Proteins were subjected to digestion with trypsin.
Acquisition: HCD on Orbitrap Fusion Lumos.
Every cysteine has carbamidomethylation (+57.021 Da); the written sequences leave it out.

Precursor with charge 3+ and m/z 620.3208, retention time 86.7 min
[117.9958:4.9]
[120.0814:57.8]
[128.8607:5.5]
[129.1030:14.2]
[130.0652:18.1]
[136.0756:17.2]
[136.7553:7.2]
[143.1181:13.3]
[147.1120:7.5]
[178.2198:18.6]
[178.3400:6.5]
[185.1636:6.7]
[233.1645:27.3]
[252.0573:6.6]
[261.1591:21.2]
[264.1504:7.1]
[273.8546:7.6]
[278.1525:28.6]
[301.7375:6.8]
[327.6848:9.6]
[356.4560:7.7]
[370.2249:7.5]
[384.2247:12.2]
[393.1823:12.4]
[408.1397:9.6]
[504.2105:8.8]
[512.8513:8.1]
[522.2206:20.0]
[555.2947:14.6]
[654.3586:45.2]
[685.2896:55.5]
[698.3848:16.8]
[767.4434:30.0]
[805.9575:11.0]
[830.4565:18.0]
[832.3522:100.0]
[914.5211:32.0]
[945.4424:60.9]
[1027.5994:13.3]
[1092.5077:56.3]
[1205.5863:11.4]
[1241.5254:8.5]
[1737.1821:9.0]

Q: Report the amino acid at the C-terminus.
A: K = lysine.

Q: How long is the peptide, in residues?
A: 15 residues in total.

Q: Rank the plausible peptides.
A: SKNPQVLFLFYEDMK
Est. probability: 99%

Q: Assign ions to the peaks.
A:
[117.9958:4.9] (none)
[120.0814:57.8] (Imm-F)
[128.8607:5.5] (none)
[129.1030:14.2] (y1-H2O)
[130.0652:18.1] (none)
[136.0756:17.2] (Imm-Y)
[136.7553:7.2] (none)
[143.1181:13.3] (none)
[147.1120:7.5] (y1)
[178.2198:18.6] (none)
[178.3400:6.5] (none)
[185.1636:6.7] (none)
[233.1645:27.3] (int(LF-CO))
[252.0573:6.6] (none)
[261.1591:21.2] (int(LF))
[264.1504:7.1] (none)
[273.8546:7.6] (none)
[278.1525:28.6] (y2)
[301.7375:6.8] (none)
[327.6848:9.6] (b6++)
[356.4560:7.7] (none)
[370.2249:7.5] (none)
[384.2247:12.2] (b7++)
[393.1823:12.4] (y3)
[408.1397:9.6] (int(YED))
[504.2105:8.8] (y4-H2O)
[512.8513:8.1] (none)
[522.2206:20.0] (y4)
[555.2947:14.6] (b5)
[654.3586:45.2] (b6)
[685.2896:55.5] (y5)
[698.3848:16.8] (none)
[767.4434:30.0] (b7)
[805.9575:11.0] (none)
[830.4565:18.0] (none)
[832.3522:100.0] (y6)
[914.5211:32.0] (b8)
[945.4424:60.9] (y7)
[1027.5994:13.3] (b9)
[1092.5077:56.3] (y8)
[1205.5863:11.4] (y9)
[1241.5254:8.5] (none)
[1737.1821:9.0] (none)

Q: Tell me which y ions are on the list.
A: y1, y2, y3, y4, y5, y6, y7, y8 and y9.